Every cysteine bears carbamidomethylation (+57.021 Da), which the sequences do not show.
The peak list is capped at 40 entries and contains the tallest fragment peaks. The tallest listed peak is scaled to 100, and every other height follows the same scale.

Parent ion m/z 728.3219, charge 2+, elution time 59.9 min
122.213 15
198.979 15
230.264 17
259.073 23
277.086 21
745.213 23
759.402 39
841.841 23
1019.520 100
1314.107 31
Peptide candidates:
* EM(ox)CPYQTLNQR | 90%
Modifications: oxidation on M2
Formula: C59H94N18O21S2
Calculated mass: 1454.6282 Da
Error: +0.7 ppm
Share of listed intensity explained: 60%
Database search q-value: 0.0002
Precursor neutral mass: 1454.629 Da
Order not fixed by the main ion series: E1-M2, P4-Y5, Q6-R11
Peak identities: 259.073: b2-H2O, 277.086: b2, 759.402: y6, 1019.520: y8

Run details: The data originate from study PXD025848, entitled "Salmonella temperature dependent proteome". Sample species: Salmonella enterica subsp. enterica serovar Typhimurium str. 14028S. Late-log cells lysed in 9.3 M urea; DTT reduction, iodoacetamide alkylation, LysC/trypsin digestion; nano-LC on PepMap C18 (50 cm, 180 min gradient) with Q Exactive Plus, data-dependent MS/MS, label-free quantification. Experimental condition: strain: 14028s (NCTC 12023); genotype: wild type; material: whole cell lysate; treatment: growth temperature 20 °C; medium: LB medium. The proteins were cleaved with trypsin.